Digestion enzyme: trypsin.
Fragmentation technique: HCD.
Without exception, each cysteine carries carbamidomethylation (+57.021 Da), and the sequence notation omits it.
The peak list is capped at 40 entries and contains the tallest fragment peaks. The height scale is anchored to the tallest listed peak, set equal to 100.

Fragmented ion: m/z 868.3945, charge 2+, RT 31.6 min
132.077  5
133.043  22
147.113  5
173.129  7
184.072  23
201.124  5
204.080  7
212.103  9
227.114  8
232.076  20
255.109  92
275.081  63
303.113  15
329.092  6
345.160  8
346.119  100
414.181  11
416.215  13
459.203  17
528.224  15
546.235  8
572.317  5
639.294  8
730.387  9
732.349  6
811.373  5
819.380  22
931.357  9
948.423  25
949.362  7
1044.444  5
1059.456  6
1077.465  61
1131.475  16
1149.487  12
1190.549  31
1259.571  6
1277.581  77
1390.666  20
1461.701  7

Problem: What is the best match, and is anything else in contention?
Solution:
1. (carb)-ACALSIEESCRPGDK	99%

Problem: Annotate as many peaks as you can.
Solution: [(133.04, "imm C(cam)"), (147.11, "y1"), (173.13, "int. LS-CO"), (201.12, "int. LS"), (204.08, "int. CA-CO"), (232.08, "int. CA"), (275.08, "b2"), (345.16, "int. CAL"), (346.12, "b3"), (416.22, "y4"), (459.20, "b4"), (528.22, "b5-H2O"), (546.24, "b5"), (572.32, "y5"), (639.29, "y11²⁺"), (732.35, "y6"), (811.37, "y14²⁺"), (819.38, "y7"), (948.42, "y8"), (1059.46, "y9-H2O"), (1077.47, "y9"), (1190.55, "y10"), (1259.57, "y11-H2O"), (1277.58, "y11"), (1390.67, "y12"), (1461.70, "y13")]